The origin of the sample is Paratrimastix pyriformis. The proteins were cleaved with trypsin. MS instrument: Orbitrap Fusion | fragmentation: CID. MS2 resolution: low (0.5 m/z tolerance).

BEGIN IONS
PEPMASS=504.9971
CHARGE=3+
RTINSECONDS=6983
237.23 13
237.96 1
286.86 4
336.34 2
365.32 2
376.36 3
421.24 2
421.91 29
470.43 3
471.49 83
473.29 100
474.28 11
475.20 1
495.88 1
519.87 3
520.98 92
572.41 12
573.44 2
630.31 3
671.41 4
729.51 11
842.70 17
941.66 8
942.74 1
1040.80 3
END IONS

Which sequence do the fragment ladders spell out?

The precursor appears at m/z 504.9971 with charge 3+; its neutral mass is 1511.969 Da.

y fragments, read from the C-terminus, starting with one water and one proton (19.018):
y1 376.36: +357.34 = K(+229.16)
y2 473.29: +96.93 = P
y3 572.41: +99.12 = V
y4 671.41: +99.00 = V
Delta (MH+ - last y): 841.57 = residues not identified by this step

b series | from N-terminus | start H+ (1.007):
b ion 630.31: +629.30 = residues not identified by this step
b ion 729.51: +99.20 = V
b ion 842.70: +113.19 = L/I
b ion 941.66: +98.96 = V
b ion 1040.80: +99.14 = V
The whole peptide (MH+ - H2O) lies 454.17 above the last b ion, matching possibly K(+229.16) + P (order not shown)

What the steps support is <629.30>VLVVPK(tmt); they leave the rest open. Each L may be isoleucine.

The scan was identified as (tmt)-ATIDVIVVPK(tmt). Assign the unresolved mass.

(tmt)-ATID accounts for the 629.30 gap (calc. 629.359).
Total: 1511.969 Da calculated, 1511.969 Da from the precursor.

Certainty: confident, 99%
Annotation:
- 237.23: y2^2
- 286.86: y3^2
- 365.32: b5^2
- 376.36: y1
- 421.91: b6^2
- 471.49: b7^2
- 473.29: y2
- 474.28: y2 M+1
- 520.98: b8^2
- 572.41: y3
- 573.44: y3 M+1
- 630.31: b4
- 671.41: y4
- 729.51: b5
- 842.70: b6
- 941.66: b7
- 942.74: b7 M+1
- 1040.80: b8